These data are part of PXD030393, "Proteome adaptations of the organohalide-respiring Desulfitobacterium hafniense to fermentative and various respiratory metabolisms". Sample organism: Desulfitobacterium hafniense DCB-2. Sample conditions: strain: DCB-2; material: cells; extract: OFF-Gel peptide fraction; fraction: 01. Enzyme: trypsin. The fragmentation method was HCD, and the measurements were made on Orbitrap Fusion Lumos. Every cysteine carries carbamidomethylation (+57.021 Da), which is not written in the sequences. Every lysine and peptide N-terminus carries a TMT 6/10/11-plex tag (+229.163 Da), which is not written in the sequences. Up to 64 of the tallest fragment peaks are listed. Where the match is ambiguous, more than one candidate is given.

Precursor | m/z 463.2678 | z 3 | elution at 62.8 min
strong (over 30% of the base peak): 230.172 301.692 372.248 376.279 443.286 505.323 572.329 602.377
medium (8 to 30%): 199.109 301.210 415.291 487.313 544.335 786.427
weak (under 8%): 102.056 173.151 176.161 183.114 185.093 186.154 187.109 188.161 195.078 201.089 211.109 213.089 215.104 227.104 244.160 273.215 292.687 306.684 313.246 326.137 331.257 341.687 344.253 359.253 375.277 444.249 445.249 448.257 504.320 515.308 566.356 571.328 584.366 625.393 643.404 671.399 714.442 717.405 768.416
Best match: AAAEVDPEK
Confidence: very high, 99%
Modifications: only the fixed ones
Chemical formula: C55[13C]8H104N12[15N]2O20
Calculated monoisotopic mass: 1386.7760 Da
Precursor mass error: +4.0 ppm
Matched intensity: 94%
Bonds covered: 8 of 8
Assignments: imm. E = 102.056 | internal DP-CO = 185.093 | internal VD-CO = 187.109 | internal PE-CO = 199.109 | internal AE = 201.089 | internal DP = 213.089 | internal VD = 215.104 | internal PE = 227.104 | intact tag = 230.172 | y2-H2O 2+ = 244.160 | a1 = 273.215 | y3-H2O 2+ = 292.687 | b1 = 301.210 | y3 2+ = 301.692 | a2 = 344.253 | y1-NH3 = 359.253 | b2 = 372.248 | y1 = 376.279 | a3 = 415.291 | b3 = 443.286 | y2-H2O = 487.313 | y2 = 505.323 | a4 = 544.335 | b4 = 572.329 | y3-H2O = 584.366 | y3 = 602.377 | a5 = 643.404 | b5 = 671.399 | y4 = 717.405 | b6-H2O = 768.416 | b6 = 786.427